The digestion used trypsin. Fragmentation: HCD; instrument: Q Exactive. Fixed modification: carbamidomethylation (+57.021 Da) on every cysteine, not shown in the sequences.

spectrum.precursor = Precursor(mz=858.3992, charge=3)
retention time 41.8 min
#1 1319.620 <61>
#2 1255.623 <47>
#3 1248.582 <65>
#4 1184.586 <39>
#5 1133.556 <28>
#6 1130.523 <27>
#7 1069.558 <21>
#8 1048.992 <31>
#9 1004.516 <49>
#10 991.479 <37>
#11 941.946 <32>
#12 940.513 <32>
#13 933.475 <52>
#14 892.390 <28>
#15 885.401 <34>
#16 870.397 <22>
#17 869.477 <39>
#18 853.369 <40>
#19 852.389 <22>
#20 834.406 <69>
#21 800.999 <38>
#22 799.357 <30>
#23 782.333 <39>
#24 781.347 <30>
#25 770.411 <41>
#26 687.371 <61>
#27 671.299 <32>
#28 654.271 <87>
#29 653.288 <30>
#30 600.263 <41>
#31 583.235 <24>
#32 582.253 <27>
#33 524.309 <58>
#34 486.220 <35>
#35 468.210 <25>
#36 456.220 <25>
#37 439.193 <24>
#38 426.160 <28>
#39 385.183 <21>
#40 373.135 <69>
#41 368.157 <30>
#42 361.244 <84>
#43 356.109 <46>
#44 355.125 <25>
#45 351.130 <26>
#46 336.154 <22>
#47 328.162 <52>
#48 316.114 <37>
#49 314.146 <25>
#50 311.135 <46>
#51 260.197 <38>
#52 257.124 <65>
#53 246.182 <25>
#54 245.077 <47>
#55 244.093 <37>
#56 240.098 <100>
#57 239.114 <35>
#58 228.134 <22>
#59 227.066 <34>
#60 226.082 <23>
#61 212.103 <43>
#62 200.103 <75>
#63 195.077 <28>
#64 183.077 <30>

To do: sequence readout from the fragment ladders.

With a charge of 3+, the precursor at m/z 858.3992 amounts to 2572.176 Da as a neutral molecule.

y series, reading in from the C-terminus, initial value water plus a proton (19.018):
y2 260.197: +241.179 = tentatively K + L/I, order unknown
y3 361.244: +101.047 = T
y4 524.309: +163.065 = Y
y5 687.371: +163.062 = Y
y6 834.406: +147.035 = M(+15.99)
y7 933.475: +99.069 = V
y8 1004.516: +71.041 = A
y9 1133.556: +129.040 = E
y10 1248.582: +115.026 = D
y11 1319.620: +71.038 = A
Spacing between the final y ion and MH+: 1253.56 = a stretch that the mass alone does not identify

b ladder as read from the N-terminus, with a proton (1.007) as the base:
b2 244.093: +243.086 = tentatively D + Q, or E + N, or G + W, order unknown
b3 373.135: +129.042 = E
b4 486.220: +113.085 = L/I
b5 600.263: +114.043 = N
b6 671.299: +71.036 = A
b7 799.357: +128.058 = Q
b8 870.397: +71.040 = A

b 870.397 plus y 1319.620 differs from the neutral mass plus two protons by 384.17 = a stretch that the mass alone does not identify

What the steps support is <243.086>ELNAQA<384.17>ADEAVM[+15.9949]YYT<241.179>; they leave the rest open. L = Leu or Ile.

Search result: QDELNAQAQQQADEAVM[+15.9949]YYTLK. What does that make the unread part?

QD accounts for the 243.086 gap (calc. 243.086).
QQQ accounts for the 384.17 gap (calc. 384.176).
LK accounts for the 241.179 gap (calc. 241.179).
Its calculated mass is 2572.175 Da, and the precursor gives 2572.176.

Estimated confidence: 0.99
What each peak is:
* 200.103 = int. AQ
* 226.082 = b2-H2O+
* 227.066 = b2-NH3+
* 228.134 = int. LN
* 244.093 = b2+
* 245.077 = int. DE
* 257.124 = int. QQ
* 260.197 = y2+
* 314.146 = int. NAQ
* 316.114 = int. ADE
* 328.162 = int. QAQ
* 355.125 = b3-H2O+
* 356.109 = b3-NH3+
* 361.244 = y3+
* 373.135 = b3+
* 385.183 = int. QQQ
* 456.220 = int. QAQQ
* 468.210 = b4-H2O+
* 486.220 = b4+
* 524.309 = y4+
* 582.253 = b5-H2O+
* 583.235 = b5-NH3+
* 600.263 = b5+
* 653.288 = b6-H2O+
* 654.271 = b6-NH3+
* 671.299 = b6+
* 687.371 = y5+
* 770.411 = y6-CH4SO+
* 781.347 = b7-H2O+
* 782.333 = b7-NH3+
* 799.357 = b7+
* 834.406 = y6+
* 853.369 = b8-NH3+
* 869.477 = y7-CH4SO+
* 870.397 = b8+
* 933.475 = y7+
* 940.513 = y8-CH4SO+
* 1004.516 = y8+
* 1069.558 = y9-CH4SO+
* 1133.556 = y9+
* 1184.586 = y10-CH4SO+
* 1248.582 = y10+
* 1255.623 = y11-CH4SO+
* 1319.620 = y11+